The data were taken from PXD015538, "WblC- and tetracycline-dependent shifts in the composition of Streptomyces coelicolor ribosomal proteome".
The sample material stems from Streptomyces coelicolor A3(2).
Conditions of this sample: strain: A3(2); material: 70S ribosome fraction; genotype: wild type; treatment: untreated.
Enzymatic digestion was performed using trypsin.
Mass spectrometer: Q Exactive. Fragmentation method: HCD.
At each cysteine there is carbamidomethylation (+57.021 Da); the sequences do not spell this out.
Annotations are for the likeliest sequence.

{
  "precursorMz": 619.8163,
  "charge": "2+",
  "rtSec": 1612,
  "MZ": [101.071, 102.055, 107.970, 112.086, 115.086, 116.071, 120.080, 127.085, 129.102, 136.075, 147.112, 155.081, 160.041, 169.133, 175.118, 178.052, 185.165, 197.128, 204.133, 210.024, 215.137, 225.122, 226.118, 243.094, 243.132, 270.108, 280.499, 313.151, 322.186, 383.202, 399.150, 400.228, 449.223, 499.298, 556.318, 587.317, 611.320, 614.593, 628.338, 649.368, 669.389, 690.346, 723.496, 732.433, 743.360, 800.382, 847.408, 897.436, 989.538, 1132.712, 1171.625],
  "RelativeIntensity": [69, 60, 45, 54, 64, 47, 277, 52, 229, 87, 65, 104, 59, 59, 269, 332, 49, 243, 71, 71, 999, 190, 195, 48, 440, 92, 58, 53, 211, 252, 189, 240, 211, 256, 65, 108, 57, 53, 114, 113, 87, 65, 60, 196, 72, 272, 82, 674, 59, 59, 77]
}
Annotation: immonium Q 101.071; a1 102.055; immonium R-NH3 112.086; PG-CO internal 127.085; PG internal 155.081; VP-CO internal 169.133; y1 175.118; VP internal 197.128; a2 215.137; b2-H2O 225.122; PQ internal 226.118; b2 243.132; PGD internal 270.108; y3-NH3 383.202; PGDE internal 399.150; y3 400.228; y8++ 449.223; y4 499.298; y5-NH3 611.320; y5 628.338; y6 743.360; y7 800.382; y8 897.436
Best match: ELVPGDEVPQR [confident]
Mods: none | Chemical formula: C53H87N15O19 | Matched intensity: 65% | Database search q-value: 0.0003 | Protein: Sulfurtransferase (cysA, Q8CJU5) | Position in protein: 122-132 | Residues whose order the peaks leave open: E1-L2, P9-Q10